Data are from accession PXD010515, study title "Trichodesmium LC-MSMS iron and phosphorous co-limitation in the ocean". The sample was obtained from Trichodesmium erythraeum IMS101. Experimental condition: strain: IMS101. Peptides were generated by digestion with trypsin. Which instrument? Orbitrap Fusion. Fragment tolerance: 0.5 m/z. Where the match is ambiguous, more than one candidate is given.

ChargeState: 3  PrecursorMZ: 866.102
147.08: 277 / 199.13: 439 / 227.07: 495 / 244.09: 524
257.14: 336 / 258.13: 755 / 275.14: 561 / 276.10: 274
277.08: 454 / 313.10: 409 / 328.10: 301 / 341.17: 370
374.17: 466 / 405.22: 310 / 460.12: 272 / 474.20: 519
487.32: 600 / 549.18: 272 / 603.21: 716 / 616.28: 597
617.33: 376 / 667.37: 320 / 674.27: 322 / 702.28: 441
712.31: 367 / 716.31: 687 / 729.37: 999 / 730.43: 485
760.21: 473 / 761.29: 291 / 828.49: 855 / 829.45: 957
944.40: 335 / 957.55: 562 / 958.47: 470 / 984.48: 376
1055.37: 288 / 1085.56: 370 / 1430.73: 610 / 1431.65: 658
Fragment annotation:
m/z 147.08: y1 +K
m/z 275.14: y2 +Q
m/z 374.17: y3 +V
m/z 487.32: y4 +L
m/z 616.28: y5 +E
m/z 729.37: y6 +I
m/z 828.49: y7 +V
m/z 957.55: y8 +E
m/z 1085.56: y9 +Q
m/z 667.37: y11^2 +TF
m/z 1430.73: y12 +P
m/z 716.31: y12^2
m/z 244.09: b2 +DQ
m/z 1055.37: b18^2
m/z 257.14: y2-18
m/z 227.07: b2-17
m/z 313.10: b3-18
m/z 460.12: b4-18
m/z 760.21: b7-17
m/z 730.43: y6 isotope
m/z 761.29: b7-17 isotope
m/z 1431.65: y12 isotope
Top hit: DQSFNGQFEIPTFQEVIELVQK, 99%
Modified residues: none
Molecular formula: C118H178N28O38
Monoisotopic mass: 2595.2857 Da
Explained intensity: 58%
Cleavages seen: 12 of 21
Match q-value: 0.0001
Species: Trichodesmium erythraeum
Neutral mass: 2595.284 Da
Residues the ladder does not order: D1-Q2, S3-I10, T12-F13